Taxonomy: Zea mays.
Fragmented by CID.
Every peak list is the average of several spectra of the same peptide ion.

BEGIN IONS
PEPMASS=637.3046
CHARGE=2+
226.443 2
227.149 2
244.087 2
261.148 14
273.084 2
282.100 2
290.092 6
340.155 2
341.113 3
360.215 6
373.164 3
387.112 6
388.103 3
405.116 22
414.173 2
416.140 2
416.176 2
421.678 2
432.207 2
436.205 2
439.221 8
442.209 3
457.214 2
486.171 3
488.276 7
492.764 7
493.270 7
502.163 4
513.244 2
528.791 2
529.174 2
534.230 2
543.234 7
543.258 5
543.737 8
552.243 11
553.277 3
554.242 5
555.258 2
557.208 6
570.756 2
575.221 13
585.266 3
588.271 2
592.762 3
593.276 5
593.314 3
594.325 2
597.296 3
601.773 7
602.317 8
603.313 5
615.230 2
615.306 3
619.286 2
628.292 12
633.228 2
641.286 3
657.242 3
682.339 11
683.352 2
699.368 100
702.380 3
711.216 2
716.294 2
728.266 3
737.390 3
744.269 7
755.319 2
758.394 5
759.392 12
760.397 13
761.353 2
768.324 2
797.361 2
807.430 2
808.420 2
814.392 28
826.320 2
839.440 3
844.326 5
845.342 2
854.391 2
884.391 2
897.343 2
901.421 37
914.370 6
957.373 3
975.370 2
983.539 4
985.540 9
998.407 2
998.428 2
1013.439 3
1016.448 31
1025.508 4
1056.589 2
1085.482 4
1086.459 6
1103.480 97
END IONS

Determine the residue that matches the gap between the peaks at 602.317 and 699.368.
Subtraction gives 97.051, which matches the residue mass of proline (P) (97.053).

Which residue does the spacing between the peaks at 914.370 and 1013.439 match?
A gap of 99.069 fits valine (V), residue mass 99.068.

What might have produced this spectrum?
1. AVSDSDPNQVNK (confident)

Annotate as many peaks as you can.
261.148	y2+
290.092	int. SDS
340.155	int. PNQ
360.215	y3+
373.164	b4+
405.116	int. SDSD
439.221	int. PNQV
442.209	y8-H2O++
488.276	y4+
543.234	y10-H2O++
543.737	y10-NH3++
552.243	y10++
557.208	b6-H2O+
575.221	b6+
601.773	y11++
602.317	y5+
603.313	y5+ M+1
628.292	prec-H2O++
682.339	y6-NH3+
683.352	y6-NH3+ M+1
699.368	y6+
797.361	y7-NH3+
814.392	y7+
884.391	y8-NH3+
897.343	b9-NH3+
901.421	y8+
914.370	b9+
998.428	y9-H2O+
1013.439	b10+
1016.448	y9+
1086.459	y10-NH3+
1103.480	y10+

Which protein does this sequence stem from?
Sec-independent protein translocase protein TATB, chloroplastic (TATB, O48950), residues 224 to 235.